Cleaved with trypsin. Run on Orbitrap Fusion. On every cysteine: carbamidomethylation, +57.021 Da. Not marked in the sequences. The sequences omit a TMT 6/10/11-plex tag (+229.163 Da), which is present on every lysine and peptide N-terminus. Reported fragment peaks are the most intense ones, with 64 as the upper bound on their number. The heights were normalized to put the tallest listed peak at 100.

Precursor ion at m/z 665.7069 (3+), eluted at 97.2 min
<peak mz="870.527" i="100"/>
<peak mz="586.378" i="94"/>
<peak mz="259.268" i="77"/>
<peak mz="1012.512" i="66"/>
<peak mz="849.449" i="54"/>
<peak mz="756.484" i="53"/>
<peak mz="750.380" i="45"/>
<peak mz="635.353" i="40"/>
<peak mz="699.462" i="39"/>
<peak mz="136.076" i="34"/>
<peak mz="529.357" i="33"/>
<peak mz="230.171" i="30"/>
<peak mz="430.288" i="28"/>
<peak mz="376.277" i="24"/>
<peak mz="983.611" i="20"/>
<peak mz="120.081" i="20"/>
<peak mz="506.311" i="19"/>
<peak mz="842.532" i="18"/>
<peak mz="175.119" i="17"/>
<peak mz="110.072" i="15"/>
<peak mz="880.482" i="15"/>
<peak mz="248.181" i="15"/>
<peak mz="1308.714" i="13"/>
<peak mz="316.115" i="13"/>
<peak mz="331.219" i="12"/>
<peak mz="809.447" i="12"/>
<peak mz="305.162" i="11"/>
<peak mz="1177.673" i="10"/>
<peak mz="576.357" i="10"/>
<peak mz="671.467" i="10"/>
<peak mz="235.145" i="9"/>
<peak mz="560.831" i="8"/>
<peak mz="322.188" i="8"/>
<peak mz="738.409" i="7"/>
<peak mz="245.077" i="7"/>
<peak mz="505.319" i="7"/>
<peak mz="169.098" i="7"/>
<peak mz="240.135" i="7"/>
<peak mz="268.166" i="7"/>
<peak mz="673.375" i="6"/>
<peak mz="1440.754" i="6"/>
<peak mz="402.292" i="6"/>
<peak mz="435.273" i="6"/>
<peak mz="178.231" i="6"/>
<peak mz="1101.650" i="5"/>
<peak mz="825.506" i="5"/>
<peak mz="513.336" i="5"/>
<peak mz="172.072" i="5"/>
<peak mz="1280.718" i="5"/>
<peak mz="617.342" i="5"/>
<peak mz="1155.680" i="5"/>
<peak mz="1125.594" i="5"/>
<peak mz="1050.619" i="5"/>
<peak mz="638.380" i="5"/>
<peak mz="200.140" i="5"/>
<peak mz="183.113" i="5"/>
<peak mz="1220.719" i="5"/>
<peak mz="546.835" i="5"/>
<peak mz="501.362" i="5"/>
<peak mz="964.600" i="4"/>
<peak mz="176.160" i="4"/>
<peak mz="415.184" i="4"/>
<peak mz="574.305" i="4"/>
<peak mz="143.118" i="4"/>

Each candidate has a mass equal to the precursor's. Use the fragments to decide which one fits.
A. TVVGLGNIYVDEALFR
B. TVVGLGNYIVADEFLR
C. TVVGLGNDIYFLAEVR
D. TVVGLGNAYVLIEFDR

TVVGLGNIYVDEALFR, choice A. b and y ion matches: 17 for A, 12 for B, 9 for C and 9 for D.

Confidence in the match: firm, 99%
Fragment matches: 175.12 is y1, 322.19 is y2, 435.27 is y3, 506.31 is y4, 635.35 is y5, 750.38 is y6, 849.45 is y7, 1012.51 is y8, 1125.59 is y9, 331.22 is b1, 430.29 is b2, 529.36 is b3, 586.38 is b4, 699.46 is b5, 756.48 is b6, 870.53 is b7, 983.61 is b8, 305.16 is y2-NH3, 617.34 is y5-H2O, 402.29 is a2, 501.36 is a3, 671.47 is a5, 842.53 is a7, 172.07 is int GN, 245.08 is int DE, 316.12 is int DEA, 415.18 is int VDEA, 120.08 is immonium F, 136.08 is immonium Y, 230.17 is tag ion